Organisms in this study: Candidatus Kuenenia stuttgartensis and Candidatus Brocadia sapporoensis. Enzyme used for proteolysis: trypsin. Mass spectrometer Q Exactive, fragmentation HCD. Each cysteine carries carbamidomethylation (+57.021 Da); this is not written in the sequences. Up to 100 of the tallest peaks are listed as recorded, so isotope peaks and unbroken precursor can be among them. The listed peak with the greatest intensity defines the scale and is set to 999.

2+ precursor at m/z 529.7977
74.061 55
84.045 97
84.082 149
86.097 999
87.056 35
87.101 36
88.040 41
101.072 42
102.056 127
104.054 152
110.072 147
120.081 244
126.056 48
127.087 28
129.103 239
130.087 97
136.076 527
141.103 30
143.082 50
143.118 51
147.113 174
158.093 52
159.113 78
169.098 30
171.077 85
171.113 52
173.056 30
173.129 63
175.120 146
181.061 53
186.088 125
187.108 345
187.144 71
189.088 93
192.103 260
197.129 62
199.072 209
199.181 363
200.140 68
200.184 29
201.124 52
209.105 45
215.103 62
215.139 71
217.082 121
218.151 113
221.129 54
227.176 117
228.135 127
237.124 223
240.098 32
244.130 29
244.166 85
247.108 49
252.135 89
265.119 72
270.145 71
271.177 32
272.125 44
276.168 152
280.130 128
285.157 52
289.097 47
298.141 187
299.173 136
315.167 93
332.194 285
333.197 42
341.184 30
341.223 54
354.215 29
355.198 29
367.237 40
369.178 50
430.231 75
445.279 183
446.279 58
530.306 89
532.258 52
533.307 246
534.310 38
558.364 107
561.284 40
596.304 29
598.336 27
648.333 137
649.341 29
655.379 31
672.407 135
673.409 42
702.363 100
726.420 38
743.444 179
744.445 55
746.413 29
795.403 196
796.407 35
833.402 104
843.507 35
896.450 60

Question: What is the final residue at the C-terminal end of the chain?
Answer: Lysine [K].

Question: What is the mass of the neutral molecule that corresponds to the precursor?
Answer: 1057.581 Da, i.e. (m/z − 1.00728) × 2.

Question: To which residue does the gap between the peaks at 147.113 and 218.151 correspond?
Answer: That is a gap of 71.038, so it matches alanine (A) (residue mass 71.037).

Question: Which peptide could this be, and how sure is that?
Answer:
  ESVANLINAK: confident

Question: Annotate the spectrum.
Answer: 84.045 = imm E-H2O; 84.082 = imm K-NH3; 86.097 = imm L/I; 87.056 = imm N; 87.101 = imm L/I M+1; 102.056 = a(1); 129.103 = y(1)-H2O; 130.087 = y(1)-NH3; 147.113 = y(1); 189.088 = a(2); 199.072 = b(2)-H2O; 200.140 = y(2)-H2O; 201.124 = y(2)-NH3; 217.082 = b(2); 218.151 = y(2); 285.157 = internal-VAN; 298.141 = b(3)-H2O; 299.173 = internal-ANL; 315.167 = y(3)-NH3; 332.194 = y(3); 333.197 = y(3) M+1; 341.223 = internal-NLI; 369.178 = b(4)-H2O; 445.279 = y(4); 446.279 = y(4) M+1; 558.364 = y(5); 596.304 = b(6)-H2O; 655.379 = y(6)-NH3; 672.407 = y(6); 673.409 = y(6) M+1; 726.420 = y(7)-NH3; 743.444 = y(7); 744.445 = y(7) M+1

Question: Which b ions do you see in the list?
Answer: b2.

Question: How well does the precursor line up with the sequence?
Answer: The calculated m/z is 529.7957, so the error is +3.8 ppm.

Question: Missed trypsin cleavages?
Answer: The peptide contains none.